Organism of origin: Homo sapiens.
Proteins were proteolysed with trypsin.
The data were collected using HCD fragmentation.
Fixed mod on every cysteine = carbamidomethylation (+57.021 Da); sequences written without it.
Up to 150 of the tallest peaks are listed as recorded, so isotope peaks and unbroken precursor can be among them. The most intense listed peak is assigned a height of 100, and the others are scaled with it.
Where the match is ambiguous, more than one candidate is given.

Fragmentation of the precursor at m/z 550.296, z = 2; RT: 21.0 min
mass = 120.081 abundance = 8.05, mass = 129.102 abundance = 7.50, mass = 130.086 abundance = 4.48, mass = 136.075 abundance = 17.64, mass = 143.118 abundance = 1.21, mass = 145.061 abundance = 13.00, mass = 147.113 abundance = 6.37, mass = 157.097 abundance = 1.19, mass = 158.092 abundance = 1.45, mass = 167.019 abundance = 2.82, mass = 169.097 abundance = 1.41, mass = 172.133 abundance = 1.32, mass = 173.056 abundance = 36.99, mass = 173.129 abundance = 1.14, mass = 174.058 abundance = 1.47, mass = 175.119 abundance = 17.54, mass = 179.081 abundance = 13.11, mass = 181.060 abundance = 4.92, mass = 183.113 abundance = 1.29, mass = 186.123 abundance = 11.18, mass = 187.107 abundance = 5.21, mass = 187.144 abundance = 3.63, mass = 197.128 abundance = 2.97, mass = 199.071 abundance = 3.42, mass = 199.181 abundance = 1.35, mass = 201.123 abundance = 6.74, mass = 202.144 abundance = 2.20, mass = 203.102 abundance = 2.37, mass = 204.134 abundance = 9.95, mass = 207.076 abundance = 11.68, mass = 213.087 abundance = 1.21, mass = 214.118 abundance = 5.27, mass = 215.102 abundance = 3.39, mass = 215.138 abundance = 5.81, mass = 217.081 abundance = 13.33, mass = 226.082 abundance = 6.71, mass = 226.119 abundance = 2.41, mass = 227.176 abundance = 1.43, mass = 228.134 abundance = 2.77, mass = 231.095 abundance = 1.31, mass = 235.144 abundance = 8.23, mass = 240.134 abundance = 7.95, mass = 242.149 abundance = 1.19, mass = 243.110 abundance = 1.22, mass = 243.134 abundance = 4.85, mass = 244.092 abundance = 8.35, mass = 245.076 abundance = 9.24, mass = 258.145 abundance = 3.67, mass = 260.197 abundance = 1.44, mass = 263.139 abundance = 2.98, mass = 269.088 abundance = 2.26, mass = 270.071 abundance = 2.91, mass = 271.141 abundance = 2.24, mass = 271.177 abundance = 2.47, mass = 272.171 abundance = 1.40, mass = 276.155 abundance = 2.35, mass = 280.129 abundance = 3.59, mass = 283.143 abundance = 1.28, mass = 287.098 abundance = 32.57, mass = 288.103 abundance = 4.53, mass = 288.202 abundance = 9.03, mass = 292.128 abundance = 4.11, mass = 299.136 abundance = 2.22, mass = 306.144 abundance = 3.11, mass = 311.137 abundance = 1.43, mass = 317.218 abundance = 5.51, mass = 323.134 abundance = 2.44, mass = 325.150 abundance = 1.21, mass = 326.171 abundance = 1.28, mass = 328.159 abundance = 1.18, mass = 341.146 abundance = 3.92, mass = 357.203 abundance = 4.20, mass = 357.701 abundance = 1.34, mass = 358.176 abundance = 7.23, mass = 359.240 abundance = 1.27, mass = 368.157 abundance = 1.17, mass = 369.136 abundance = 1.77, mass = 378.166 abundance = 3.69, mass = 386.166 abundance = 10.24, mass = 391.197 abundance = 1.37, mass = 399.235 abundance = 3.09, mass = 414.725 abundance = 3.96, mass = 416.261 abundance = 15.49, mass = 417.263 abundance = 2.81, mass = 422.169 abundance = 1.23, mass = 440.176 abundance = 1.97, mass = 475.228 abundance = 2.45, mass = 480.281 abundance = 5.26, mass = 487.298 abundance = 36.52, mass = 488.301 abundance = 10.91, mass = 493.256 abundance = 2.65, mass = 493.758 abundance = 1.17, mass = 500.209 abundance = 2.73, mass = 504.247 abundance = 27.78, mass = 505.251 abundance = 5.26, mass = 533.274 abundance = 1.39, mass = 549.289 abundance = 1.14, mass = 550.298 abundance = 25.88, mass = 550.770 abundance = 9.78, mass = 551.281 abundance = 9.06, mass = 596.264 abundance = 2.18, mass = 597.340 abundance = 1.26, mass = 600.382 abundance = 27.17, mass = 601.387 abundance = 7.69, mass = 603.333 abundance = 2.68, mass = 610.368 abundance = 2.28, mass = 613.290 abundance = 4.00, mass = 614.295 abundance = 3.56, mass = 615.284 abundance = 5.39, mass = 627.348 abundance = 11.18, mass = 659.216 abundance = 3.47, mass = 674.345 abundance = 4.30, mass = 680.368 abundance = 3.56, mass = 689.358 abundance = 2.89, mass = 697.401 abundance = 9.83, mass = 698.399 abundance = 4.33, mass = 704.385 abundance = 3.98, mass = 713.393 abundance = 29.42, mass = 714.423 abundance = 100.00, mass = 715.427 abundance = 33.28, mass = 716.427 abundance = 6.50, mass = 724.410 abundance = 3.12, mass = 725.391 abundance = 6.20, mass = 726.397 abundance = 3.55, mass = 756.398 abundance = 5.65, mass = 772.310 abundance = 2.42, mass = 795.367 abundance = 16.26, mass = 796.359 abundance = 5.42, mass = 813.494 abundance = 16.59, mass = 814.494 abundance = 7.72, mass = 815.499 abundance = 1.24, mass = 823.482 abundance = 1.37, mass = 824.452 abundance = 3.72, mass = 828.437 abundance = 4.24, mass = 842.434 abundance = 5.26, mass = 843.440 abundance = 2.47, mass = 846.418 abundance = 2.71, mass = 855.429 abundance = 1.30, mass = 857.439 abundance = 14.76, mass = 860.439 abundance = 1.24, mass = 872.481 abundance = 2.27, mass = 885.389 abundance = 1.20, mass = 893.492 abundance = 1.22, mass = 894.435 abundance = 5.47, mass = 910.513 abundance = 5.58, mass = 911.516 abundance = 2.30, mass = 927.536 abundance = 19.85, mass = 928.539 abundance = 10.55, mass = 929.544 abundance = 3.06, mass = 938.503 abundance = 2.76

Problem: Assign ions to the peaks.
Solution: y_1 (175.119), y_2 (288.202), y_3 (416.261), y_4 (487.298), y_5 (600.382), y_6 (714.423), y_7 (813.494), y_8 (927.536), b_1 (173.056), b_2 (287.098), b_3 (386.166), b_4 (500.209), b_5 (613.290), y_1-NH3 (158.092), y_2-NH3 (271.177), y_3-NH3 (399.235), y_6-NH3 (697.401), y_8-NH3 (910.513), b_2-H2O (269.088), b_2-NH3 (270.071), b_3-H2O (368.157), b_3-NH3 (369.136), b_5-NH3 (596.264), b_7-NH3 (795.367), a_1 (145.061), p++ (550.298), internal NV-CO (186.123), internal NV (214.118), internal NL (228.134), internal QI (242.149), internal NVN (328.159), b_1 isotope (174.058), b_2 isotope (288.103), y_3 isotope (417.263), y_4 isotope (488.301), y_5 isotope (601.387), y_6-NH3 isotope (698.399), y_6 isotope (715.427), y_6 2nd isotope (716.427), y_7 isotope (814.494), y_7 2nd isotope (815.499), y_8-NH3 isotope (911.516), y_8 isotope (928.539), y_8 2nd isotope (929.544)

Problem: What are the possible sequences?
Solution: (carb)-ENVNLAQIR
Confidence: 0.99

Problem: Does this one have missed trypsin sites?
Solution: Missed sites: 0.

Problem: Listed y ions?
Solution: y1, y2, y3, y4, y5, y6, y7 and y8.

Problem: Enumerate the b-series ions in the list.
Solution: b1, b2, b3, b4 and b5.

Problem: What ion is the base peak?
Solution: Peak m/z 714.423 -> y_6: the last 6 residues (NLAQIR), charge 1+.